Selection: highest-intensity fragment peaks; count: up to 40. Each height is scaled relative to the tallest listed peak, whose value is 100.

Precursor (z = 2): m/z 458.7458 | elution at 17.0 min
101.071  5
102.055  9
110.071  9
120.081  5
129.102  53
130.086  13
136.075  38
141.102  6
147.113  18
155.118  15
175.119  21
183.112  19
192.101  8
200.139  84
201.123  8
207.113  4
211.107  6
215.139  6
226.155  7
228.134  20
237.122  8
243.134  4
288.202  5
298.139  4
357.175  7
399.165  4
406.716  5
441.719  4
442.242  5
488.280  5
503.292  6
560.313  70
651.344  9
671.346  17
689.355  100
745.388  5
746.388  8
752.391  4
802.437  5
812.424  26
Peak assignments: imm. Q = 101.071, imm. E = 102.055, y1 = 175.119, a2 = 200.139, b2-NH3 = 211.107, LE-CO internal = 215.139, b2 = 228.134, LE internal = 243.134, y2 = 288.202, b3 = 357.175, y4 = 503.292, y5 = 560.313, y6-H2O = 671.346, y6 = 689.355, y7 = 802.437
Candidate: NLEGSQIR
Confidence: 99%
Modifications: none
Formula: C37H65N13O14
Theoretical neutral mass: 915.4774 Da
Error: -0.4 ppm
Explained intensity: 56%
Source protein: cGMP-dependent protein kinase (LOC116289897, A0A6P8HC44)
Residues: 229-236
Precursor neutral mass: 915.477 Da

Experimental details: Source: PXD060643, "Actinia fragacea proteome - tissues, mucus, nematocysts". Organism(s): Actinia fragacea. Sample conditions: material: nematocysts; extract: SDT buffer protein extract, trypsin digest. The protease here was trypsin. The instrument in this experiment was Q Exactive HF.